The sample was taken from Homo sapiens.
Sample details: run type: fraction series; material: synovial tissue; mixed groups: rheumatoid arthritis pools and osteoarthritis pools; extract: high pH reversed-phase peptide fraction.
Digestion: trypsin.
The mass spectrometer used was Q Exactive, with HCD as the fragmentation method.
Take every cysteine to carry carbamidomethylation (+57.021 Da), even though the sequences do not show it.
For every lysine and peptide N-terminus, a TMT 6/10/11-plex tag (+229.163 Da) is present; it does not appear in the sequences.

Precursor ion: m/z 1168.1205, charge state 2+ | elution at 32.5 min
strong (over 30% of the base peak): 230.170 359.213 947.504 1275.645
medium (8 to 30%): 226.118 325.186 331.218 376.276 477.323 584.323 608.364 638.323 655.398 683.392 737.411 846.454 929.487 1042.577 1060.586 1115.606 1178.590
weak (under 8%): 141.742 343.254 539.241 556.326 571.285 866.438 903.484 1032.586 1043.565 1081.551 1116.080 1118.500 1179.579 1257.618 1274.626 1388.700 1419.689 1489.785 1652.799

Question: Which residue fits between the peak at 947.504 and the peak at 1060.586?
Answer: With a residue mass of 113.084, leucine or isoleucine (L/I) matches the gap of 113.082.

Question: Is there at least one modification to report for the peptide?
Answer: Negative.

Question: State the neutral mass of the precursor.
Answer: First m/z − 1.00728, then × 2: 2334.226 Da.

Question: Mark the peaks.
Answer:
226.118  internal PQ
230.170  tag ion
325.186  internal PQV
331.218  a1
359.213  b1
376.276  y1
477.323  y2
556.326  a3
584.323  b3
608.364  y3
638.323  y9++
655.398  a4
683.392  b4
737.411  y4
846.454  b5
929.487  b6-H2O
947.504  b6
1032.586  a7
1042.577  b7-H2O
1043.565  b7-NH3
1060.586  b7
1178.590  y8
1275.645  y9
1489.785  y11

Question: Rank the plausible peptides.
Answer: {"EPQVYTLPPSQEEMTK": "near certain"}